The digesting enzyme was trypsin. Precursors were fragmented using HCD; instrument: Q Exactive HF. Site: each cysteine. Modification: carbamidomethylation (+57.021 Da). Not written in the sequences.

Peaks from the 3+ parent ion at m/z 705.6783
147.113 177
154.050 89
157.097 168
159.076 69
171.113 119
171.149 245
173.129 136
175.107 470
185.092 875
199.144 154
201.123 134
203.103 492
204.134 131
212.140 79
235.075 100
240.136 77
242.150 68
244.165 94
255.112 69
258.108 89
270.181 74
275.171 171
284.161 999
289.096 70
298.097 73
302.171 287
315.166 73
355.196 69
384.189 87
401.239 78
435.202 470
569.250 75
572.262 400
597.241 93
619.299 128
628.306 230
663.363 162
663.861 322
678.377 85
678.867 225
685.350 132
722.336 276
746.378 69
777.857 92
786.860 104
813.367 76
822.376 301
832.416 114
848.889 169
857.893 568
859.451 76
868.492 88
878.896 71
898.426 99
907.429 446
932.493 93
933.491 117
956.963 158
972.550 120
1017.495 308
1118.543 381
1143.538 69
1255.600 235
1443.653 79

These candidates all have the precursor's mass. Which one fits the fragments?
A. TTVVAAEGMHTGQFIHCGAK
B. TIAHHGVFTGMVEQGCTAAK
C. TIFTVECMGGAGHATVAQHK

The answer is A. Matched b and y ions per candidate: 20 for A, 1 for B and 1 for C.

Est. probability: 99%
Assigned peaks:
y1 147.11
internal TG 159.08
internal VA 171.11
internal VV-CO 171.15
a2 175.11
b2-H2O 185.09
internal VV 199.14
y2-NH3 201.12
b2 203.10
internal VAA 242.15
internal AEG 258.11
internal VVA 270.18
y3 275.17
b3-H2O 284.16
internal CGA 289.10
internal HC 298.10
b3 302.17
b4 401.24
y4 435.20
y5 572.26
y11-H2O(2+) 619.30
y11(2+) 628.31
y6 685.35
y13(2+) 722.34
y14-H2O(2+) 777.86
y14(2+) 786.86
y15-H2O(2+) 813.37
y15(2+) 822.38
y7 832.42
y16-H2O(2+) 848.89
y16(2+) 857.89
y17-H2O(2+) 898.43
y17(2+) 907.43
y18(2+) 956.96
y9 1017.50
y10 1118.54
y11 1255.60
y13 1443.65